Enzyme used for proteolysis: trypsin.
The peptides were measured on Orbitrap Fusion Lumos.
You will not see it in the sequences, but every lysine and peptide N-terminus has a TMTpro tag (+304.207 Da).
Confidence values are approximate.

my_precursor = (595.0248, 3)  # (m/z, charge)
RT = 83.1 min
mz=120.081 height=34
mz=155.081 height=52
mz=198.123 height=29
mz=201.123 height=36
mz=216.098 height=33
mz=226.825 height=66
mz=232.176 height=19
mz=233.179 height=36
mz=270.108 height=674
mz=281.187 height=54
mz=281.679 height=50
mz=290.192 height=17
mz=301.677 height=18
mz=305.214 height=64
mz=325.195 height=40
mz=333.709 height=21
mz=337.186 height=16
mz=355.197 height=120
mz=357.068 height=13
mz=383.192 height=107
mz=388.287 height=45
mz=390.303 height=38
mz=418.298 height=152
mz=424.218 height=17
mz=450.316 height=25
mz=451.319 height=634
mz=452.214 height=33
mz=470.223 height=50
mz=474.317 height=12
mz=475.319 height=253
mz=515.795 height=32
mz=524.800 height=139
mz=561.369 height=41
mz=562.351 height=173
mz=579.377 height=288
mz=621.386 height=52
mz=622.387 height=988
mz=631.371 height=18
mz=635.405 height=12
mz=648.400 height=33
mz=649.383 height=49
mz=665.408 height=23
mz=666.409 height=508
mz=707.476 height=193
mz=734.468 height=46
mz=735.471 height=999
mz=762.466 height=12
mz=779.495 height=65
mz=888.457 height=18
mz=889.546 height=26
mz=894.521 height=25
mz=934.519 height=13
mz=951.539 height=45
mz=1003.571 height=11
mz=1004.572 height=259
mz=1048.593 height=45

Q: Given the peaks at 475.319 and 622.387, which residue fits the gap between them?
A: The interval measures 147.068 and matches phenylalanine (F), residue mass 147.068.

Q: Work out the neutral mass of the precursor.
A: From (m/z − 1.00728) × 3 we get 1782.053 Da.

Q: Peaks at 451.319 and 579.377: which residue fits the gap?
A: They sit 128.058 apart, and that matches glutamine (Q) (residue mass 128.059).

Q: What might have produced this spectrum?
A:
1. LGFLPGDLSQK [firm]

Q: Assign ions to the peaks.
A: 735.471 is b4 | 622.387 is b3 | 270.108 is internal-PGD | 451.319 is y1 | 666.409 is y3 | 579.377 is y2 | 1004.572 is b7 | 475.319 is b2 | 707.476 is a4 | 562.351 is y2-NH3 | 418.298 is b1 | 524.800 is y7 2+ | 383.192 is internal-LPGD | 779.495 is y4 | 305.214 is tag ion | 155.081 is internal-PG | 470.223 is internal-PGDLS | 281.679 is y2-NH3 2+ | 649.383 is y3-NH3 | 951.539 is y6 | 1048.593 is y7 | 561.369 is y2-H2O | 325.195 is y3-NH3 2+ | 390.303 is a1 | 201.123 is internal-LS | 120.081 is imm F | 216.098 is internal-SQ | 648.400 is y3-H2O | 515.795 is y7-H2O 2+ | 889.546 is b6 | 894.521 is y5 | 333.709 is y3 2+ | 290.192 is y2 2+ | 934.519 is y6-NH3 | 762.466 is y4-NH3